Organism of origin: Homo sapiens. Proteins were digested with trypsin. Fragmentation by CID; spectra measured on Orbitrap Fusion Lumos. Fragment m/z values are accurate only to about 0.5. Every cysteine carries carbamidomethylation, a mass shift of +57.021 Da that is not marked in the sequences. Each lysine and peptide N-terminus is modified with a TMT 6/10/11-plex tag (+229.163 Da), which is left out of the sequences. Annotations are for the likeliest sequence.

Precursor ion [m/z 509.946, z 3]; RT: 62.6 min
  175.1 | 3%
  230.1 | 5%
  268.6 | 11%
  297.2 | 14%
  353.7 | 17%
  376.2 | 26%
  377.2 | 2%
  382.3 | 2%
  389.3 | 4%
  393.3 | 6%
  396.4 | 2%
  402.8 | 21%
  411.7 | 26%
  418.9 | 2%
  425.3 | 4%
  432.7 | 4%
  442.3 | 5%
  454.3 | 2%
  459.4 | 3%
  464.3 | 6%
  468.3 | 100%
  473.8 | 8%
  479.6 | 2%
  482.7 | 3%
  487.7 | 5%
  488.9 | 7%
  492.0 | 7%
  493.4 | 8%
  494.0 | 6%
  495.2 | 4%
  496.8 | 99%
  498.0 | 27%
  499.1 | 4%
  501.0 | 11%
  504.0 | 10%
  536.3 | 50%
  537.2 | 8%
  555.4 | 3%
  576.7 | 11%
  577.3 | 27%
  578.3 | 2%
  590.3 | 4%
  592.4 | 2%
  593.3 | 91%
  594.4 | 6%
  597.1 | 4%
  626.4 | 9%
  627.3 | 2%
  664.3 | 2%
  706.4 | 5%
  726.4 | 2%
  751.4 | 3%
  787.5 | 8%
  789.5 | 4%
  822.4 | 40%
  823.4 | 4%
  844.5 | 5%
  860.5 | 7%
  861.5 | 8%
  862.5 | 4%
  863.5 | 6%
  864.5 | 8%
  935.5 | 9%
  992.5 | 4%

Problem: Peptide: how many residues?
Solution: Residues: 10.

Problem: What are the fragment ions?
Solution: 536.3 y2, 268.6 y2(2+), 706.4 y4, 353.7 y4(2+), 389.3 y5(2+), 864.5 y6, 432.7 y6(2+), 664.3 b4, 751.4 b5, 822.4 b6, 411.7 b6(2+), 992.5 b8, 496.8 b8(2+), 402.8 b6-18(2+), 297.2 y3(2+) or b3(2+), 376.2 y1 or b5(2+), 468.3 y7(2+) or b7(2+), 593.3 y3 or b3, 935.5 y7 or b7, 504.0 precursor-18(3+), 537.2 y2 13C, 823.4 b6 13C

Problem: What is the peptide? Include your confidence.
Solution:
- EFSASAIGCK, secure

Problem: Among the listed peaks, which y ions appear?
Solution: y2, y4, y5 and y6.

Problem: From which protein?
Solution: Kelch-like protein 25 (KLHL25, Q9H0H3), residues 332 to 341.